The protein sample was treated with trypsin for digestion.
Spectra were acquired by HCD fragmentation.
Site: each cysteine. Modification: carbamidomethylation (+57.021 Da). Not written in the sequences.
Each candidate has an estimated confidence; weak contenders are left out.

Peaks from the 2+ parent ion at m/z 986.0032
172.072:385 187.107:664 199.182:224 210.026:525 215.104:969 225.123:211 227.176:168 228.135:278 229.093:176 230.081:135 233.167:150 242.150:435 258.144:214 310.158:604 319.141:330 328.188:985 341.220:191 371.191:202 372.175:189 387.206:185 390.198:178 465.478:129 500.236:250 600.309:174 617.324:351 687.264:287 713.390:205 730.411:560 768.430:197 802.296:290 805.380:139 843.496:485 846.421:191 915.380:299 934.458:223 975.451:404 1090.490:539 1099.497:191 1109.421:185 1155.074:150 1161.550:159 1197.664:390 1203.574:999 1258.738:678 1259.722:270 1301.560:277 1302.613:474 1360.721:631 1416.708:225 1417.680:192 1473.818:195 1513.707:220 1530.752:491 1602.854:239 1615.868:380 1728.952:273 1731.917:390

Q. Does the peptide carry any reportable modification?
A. Negative.

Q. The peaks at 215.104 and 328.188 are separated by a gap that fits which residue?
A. The step is 113.084; leucine or isoleucine (L/I) has residue mass 113.084 and matches it.

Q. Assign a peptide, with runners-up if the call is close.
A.
* DVLLNNVLDEDENDLLK	very high

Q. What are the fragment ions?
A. 846.42 -> y7; 975.45 -> y8; 1090.49 -> y9; 1203.57 -> y10; 1416.71 -> y12; 1530.75 -> y13; 215.10 -> b2; 328.19 -> b3; 768.43 -> b7; 713.39 -> y6-H2O; 1513.71 -> y13-NH3; 187.11 -> a2; 341.22 -> internal LLN

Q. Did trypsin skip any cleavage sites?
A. Missed sites: 0.